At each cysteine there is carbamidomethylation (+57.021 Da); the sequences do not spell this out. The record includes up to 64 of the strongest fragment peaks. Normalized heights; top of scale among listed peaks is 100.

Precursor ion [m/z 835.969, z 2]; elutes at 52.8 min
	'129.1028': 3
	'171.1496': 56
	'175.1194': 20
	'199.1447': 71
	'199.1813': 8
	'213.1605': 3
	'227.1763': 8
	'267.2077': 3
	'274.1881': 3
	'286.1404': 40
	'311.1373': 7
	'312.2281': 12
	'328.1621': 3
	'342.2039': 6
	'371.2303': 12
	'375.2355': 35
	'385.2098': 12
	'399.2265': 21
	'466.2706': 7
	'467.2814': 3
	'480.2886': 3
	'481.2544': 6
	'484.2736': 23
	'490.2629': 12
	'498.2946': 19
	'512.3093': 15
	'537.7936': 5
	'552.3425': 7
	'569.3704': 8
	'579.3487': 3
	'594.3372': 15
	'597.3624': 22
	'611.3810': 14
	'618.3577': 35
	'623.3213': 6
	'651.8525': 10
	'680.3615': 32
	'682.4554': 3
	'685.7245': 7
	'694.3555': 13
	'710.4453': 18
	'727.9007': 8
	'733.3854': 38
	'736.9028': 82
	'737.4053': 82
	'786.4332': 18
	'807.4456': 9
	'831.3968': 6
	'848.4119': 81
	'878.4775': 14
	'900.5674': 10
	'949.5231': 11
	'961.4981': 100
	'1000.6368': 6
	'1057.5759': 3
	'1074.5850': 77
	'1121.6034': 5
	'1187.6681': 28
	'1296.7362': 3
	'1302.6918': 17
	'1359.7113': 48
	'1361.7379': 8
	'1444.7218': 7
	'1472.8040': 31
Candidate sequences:
* VVLGDLLIDDKDTVR (confidence 99%)
Mods: none | Chemical formula: C73H127N19O25 | Bond coverage: 14 of 14 | Order not fixed by the main ion series: none
Interpreted peaks: 961.4981 y(8) | 737.4053 y(13)²⁺+i | 736.9028 y(13)²⁺ | 848.4119 y(7) | 1074.5850 y(9) | 199.1447 b(2) | 171.1496 a(2) | 1359.7113 y(12) | 286.1404 internal LGD | 733.3854 y(6) | 618.3577 y(5) | 375.2355 y(3) | 680.3615 y(12)²⁺ | 1472.8040 y(13) | 1187.6681 y(10) | 484.2736 b(5) | 597.3624 b(6) | 399.2265 internal LGDL | 175.1194 y(1) | 710.4453 b(7) | 786.4332 y(14)²⁺ | 1302.6918 y(11) | 594.3372 y(10)²⁺ | 385.2098 internal VLGD | 312.2281 b(3) | 490.2629 y(4) | 651.8525 y(11)²⁺ | 569.3704 a(6) | 727.9007 y(13)-H2O²⁺ | 199.1813 internal LL-CO | 227.1763 internal LL | 466.2706 b(5)-H2O | 342.2039 internal DLL | 481.2544 y(8)²⁺ | 537.7936 y(9)²⁺ | 213.1605 internal VL | 682.4554 a(7) | 274.1881 y(2) | 579.3487 b(6)-H2O

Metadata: The sample originates from Homo sapiens. The experiment used HCD for fragmentation.